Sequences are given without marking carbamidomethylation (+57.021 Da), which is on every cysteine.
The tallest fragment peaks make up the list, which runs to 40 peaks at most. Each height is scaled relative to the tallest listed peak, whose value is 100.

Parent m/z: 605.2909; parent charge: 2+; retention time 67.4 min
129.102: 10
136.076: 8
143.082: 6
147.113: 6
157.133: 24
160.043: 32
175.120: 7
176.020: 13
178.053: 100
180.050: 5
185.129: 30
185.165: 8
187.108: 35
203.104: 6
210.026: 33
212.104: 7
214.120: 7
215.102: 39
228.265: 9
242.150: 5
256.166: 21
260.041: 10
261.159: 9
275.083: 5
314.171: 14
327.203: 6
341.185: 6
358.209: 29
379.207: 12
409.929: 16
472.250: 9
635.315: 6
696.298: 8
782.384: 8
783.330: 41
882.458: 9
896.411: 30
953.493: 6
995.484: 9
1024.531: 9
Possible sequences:
  DVVLSSDDFGR | confident, 99%
Modified residues: none
Calculated mass: 1208.5673 Da
Error: -0.1 ppm
Intensity explained: 30%
Backbone bonds with an ion: 6 of 10
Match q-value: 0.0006
Observed mass: 1208.567 Da
Residues whose order the peaks leave open: D1-V2, S6-D8, F9-G10
Fragment assignments: 175.120 [y1] | 379.207 [y3] | 696.298 [y6] | 783.330 [y7] | 896.411 [y8] | 995.484 [y9] | 215.102 [b2] | 314.171 [b3] | 187.108 [a2]
Another precursor seems to contribute: LAAAVFYNPNK (2+, m/z 604.33): 147.113 [y1] | 185.129 [b2] | 256.166 [b3] | 261.159 [y2] | 327.203 [b4] | 358.209 [y3] | 472.250 [y4] | 635.315 [y5] | 782.384 [y6]

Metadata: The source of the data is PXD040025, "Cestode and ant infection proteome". The biological source of the sample is Temnothorax nylanderi. Enzyme used for proteolysis: trypsin. Tandem mass spectra were obtained on Q Exactive HF by means of HCD fragmentation.